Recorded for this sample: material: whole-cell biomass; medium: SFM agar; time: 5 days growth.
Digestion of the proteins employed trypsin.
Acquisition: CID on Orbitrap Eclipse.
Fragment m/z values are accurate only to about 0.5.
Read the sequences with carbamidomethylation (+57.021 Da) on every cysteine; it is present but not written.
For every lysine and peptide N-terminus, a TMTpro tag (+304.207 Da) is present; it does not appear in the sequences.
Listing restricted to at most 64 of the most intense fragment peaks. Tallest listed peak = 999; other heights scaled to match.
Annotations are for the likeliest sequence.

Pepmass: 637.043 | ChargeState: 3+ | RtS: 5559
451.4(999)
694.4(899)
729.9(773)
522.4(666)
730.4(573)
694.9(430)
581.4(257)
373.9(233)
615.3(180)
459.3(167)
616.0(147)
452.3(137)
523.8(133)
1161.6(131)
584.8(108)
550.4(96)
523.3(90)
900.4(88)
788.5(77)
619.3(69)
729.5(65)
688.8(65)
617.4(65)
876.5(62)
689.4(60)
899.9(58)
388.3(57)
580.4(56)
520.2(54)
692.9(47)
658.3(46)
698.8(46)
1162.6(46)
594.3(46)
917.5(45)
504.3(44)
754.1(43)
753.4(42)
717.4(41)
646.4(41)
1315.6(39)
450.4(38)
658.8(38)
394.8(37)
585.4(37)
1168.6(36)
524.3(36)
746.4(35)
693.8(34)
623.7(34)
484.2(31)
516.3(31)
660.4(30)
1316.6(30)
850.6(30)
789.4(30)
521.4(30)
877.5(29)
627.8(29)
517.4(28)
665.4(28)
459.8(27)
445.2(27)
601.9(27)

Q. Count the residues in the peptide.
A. It contains 12 residues.

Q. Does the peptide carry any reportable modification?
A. No modifications to list.

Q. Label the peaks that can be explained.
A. 451.4 -> y1 +K, 522.4 -> y2 +A, 746.4 -> y11++, 646.4 -> b3 +IVE, 717.4 -> b4 +A, 788.5 -> b5 +A, 917.5 -> b6 +E, 459.3 -> b6++, 523.8 -> b7++ +E, 1161.6 -> b8 +D, 581.4 -> b8++, 694.4 -> b10++ +IL, 729.9 -> b11++ +A, 504.3 -> y2-H2O, 617.4 -> y3-H2O, 452.3 -> y1 iso1, 523.3 -> y2 iso1, 789.4 -> b5 iso1, 1162.6 -> b8 iso1

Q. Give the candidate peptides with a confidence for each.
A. IVEAAEEDILAK
Confidence: 99%
Competing matches: nothing close